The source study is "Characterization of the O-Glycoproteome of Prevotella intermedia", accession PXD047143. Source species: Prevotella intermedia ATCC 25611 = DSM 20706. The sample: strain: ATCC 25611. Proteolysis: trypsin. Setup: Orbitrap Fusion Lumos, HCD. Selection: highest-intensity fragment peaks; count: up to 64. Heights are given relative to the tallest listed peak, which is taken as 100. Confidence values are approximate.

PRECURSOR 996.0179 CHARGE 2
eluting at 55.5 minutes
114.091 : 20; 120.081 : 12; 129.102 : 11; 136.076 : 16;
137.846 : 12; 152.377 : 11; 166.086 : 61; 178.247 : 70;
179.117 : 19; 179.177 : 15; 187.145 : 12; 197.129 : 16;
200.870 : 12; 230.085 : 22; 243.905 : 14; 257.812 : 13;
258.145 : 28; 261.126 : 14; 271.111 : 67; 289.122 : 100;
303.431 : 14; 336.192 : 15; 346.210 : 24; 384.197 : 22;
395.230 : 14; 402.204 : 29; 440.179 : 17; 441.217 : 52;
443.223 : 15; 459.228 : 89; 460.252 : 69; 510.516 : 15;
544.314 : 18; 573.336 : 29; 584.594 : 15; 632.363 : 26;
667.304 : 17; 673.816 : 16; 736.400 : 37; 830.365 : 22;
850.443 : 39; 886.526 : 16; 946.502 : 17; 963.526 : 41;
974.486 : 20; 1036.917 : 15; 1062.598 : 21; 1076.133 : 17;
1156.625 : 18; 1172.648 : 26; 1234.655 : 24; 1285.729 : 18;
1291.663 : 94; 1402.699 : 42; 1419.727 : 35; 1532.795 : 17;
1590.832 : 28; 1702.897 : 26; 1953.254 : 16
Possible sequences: {"[Acetyl]-VM[Oxidation]LGIQGGDVLNYINAQK": 0.80}
Observed mass: 1990.021 Da
Ion assignments: 114.09 a1 | 129.10 y1-H2O | 136.08 imm. Y | 258.15 y2-NH3 | 261.13 a2 | 271.11 b2-H2O | 289.12 b2 | 346.21 y3 | 384.20 b3-H2O | 395.23 b4-CH4SO | 402.20 b3 | 441.22 b4-H2O | 443.22 y4-NH3 | 459.23 b4 | 460.25 y4 | 573.34 y5 | 736.40 y6 | 850.44 y7 | 946.50 y8-NH3 | 963.53 y8 | 1062.60 y9 | 1234.66 y11 | 1291.66 y12 | 1402.70 y13-NH3 | 1419.73 y13 | 1532.80 y14 | 1702.90 y16